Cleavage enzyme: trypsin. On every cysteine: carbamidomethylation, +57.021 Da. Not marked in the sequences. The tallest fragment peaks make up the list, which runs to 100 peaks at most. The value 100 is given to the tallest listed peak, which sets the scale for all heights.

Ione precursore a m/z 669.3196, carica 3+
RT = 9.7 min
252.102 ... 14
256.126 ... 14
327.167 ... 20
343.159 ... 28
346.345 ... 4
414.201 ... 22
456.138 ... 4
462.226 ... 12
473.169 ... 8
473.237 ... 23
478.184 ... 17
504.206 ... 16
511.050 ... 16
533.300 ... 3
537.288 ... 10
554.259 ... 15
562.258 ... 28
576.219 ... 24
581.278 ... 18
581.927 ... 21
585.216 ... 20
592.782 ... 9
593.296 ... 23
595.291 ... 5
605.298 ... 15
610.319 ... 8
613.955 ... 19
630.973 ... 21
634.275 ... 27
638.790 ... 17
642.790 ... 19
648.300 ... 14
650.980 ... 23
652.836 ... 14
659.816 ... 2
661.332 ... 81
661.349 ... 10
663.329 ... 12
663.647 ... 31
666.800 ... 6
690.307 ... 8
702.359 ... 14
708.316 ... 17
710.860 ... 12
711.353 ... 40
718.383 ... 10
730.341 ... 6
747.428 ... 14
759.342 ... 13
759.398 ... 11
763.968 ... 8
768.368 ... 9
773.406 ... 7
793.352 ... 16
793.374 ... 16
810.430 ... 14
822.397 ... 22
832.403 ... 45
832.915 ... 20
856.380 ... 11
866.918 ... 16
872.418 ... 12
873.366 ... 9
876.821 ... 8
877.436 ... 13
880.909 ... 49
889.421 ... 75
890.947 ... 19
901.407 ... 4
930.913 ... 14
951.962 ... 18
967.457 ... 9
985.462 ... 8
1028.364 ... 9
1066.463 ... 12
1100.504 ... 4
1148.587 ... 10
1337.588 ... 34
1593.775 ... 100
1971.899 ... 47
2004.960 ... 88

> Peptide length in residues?
Residue count: 18.

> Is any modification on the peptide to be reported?
No, there is none to report.

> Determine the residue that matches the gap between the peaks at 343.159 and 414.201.
The spacing of 71.042 matches alanine (A), whose residue mass is 71.037.

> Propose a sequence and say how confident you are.
DINAGDGTNKNIMEKEEK (99%)

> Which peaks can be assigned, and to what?
y4+ (533.300) | y6+ (793.374) | y9+ (1148.587) | y12++ (710.860) | y13++ (768.368) | y15++ (832.403) | y16++ (889.421) | b3+ (343.159) | b4+ (414.201) | b11+ (1100.504) | y12-NH3++ (702.359) | y16-NH3++ (880.909) | parent-H2O+++ (663.329) | parent-NH3+++ (663.647)

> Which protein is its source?
Titin (LOC104218754, A0A1U7VRP7, Nicotiana sylvestris), residues 2846 to 2863 (shared; other genes: 1).

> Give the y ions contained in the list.
y4, y6, y9, y12, y13, y15 and y16.